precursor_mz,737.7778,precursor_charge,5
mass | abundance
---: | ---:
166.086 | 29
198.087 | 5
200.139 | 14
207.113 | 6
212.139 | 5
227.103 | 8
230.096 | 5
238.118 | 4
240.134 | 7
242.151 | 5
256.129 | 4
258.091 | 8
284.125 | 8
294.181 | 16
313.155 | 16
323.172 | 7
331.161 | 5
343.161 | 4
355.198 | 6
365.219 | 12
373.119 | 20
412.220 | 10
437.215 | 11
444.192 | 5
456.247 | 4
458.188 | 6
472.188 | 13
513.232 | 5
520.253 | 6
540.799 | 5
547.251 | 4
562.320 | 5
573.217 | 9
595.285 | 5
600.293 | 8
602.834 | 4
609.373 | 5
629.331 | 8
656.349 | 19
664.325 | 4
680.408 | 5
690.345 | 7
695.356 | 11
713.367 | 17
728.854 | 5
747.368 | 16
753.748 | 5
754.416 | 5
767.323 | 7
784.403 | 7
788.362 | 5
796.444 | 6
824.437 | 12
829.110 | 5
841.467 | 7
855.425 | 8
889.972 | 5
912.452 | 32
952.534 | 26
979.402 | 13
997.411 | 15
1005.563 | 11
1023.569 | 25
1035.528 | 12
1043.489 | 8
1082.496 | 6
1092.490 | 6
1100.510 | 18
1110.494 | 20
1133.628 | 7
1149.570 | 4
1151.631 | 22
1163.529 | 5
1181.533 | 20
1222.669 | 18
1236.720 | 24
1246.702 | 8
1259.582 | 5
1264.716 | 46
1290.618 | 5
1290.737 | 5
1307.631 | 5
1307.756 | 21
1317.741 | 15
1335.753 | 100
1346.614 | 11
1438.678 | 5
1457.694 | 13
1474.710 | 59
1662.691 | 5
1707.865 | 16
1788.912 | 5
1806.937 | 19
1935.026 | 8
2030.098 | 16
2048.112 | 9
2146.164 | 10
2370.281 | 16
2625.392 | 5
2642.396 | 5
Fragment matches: 166.086 (y1+); 200.139 (internal-AK); 227.103 (internal-PE); 230.096 (internal-PC(+57.02)-CO); 240.134 (internal-APA); 242.151 (internal-GAI); 258.091 (internal-PC(+57.02)); 284.125 (internal-GPE); 313.155 (y2+); 323.172 (internal-PPQ); 355.198 (internal-PEK); 373.119 (internal-PC(+57.02)D); 412.220 (internal-GPEK); 437.215 (internal-PPQN); 456.247 (internal-PEKT); 472.188 (internal-PC(+57.02)DV); 540.799 (b11++); 595.285 (internal-PPQNTG); 629.331 (y5+); 656.349 (b6+); 690.345 (internal-PEKTSF); 713.367 (internal-PC(+57.02)DVKL); 796.444 (a8+); 824.437 (b8+); 855.425 (y7+); 912.452 (y8+); 952.534 (b9+); 1005.563 (b10-H2O+); 1023.569 (b10+); 1043.489 (y9+); 1082.496 (y10-H2O+); 1100.510 (y10+); 1133.628 (b12-H2O+); 1151.631 (b12+); 1236.720 (a13+); 1246.702 (b13-H2O+); 1264.716 (b13+); 1307.756 (a14+); 1317.741 (b14-H2O+); 1335.753 (b14+); 1707.865 (b17+); 1788.912 (b18-H2O+); 1806.937 (b18+); 1935.026 (b19+); 2030.098 (b20-H2O+); 2048.112 (b20+); 2370.281 (b23+); 2642.396 (b26+)
Best hit: ENRKGAPAKAGAIAPC(+57.02)DVKLPPQNTGMGPEKTSFF
Match confidence: 99%
Mods: carbamidomethylation on C16 | Chemical formula: C161H258N46O49S2 | Mass error: -0.7 ppm | Matched intensity: 62% | From protein: Large ribosomal subunit protein uL10 (rplp-0, Q93572) | Organism: Caenorhabditis elegans | Order not shown by the fragments: E1-A6, P7-A8, P15-D17, P21-Q23, N24-T25, P29-E30, K31-S33

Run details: The specimen is from Caenorhabditis elegans. Recorded for this sample: strain: syp-4::ha(ie29); gfp::cosa-1(meIs8); genotype: HA-tagged SYP-4, GFP-tagged COSA-1; material: meiotic nuclei from germline; time: young adult (48 hours after L1); medium: peptone-enriched nematode growth medium with E. coli OP50; treatment: bait: anti-HA antibody (SYP-4::HA); extract: anti-HA immunoprecipitation, in-gel digestion. Proteins were subjected to digestion with chymotrypsin.